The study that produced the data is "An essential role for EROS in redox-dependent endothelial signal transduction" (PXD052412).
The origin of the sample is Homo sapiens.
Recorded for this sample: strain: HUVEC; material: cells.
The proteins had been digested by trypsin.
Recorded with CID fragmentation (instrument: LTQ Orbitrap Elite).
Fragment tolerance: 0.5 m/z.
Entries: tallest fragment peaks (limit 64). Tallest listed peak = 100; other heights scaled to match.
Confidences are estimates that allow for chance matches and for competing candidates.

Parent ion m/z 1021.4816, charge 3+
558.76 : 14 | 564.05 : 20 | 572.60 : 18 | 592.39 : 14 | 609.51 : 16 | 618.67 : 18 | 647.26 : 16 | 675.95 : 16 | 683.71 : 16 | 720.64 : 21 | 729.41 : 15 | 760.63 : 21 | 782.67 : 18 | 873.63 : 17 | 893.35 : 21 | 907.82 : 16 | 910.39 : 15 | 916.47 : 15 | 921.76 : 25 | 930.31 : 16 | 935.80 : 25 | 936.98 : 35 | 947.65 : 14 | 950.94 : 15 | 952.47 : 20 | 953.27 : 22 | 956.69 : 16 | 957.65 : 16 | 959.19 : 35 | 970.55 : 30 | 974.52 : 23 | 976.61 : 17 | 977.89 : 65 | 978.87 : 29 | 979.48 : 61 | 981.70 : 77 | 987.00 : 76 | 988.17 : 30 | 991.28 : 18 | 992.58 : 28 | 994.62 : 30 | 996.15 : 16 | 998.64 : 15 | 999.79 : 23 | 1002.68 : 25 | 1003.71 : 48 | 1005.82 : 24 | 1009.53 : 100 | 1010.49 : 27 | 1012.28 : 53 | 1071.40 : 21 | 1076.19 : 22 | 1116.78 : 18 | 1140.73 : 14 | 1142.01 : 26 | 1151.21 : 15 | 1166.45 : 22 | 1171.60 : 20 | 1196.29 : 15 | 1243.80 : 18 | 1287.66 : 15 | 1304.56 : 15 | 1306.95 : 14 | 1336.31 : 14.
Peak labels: 979.48 is y19++, 1287.66 is y25++, 959.19 is b19++
First choice: DTSQGDTIVSTAHMSVTGEQLGMSSPRGGR
Match probability: 60%
Competing matches: none found
Neutral mass: 3061.423 Da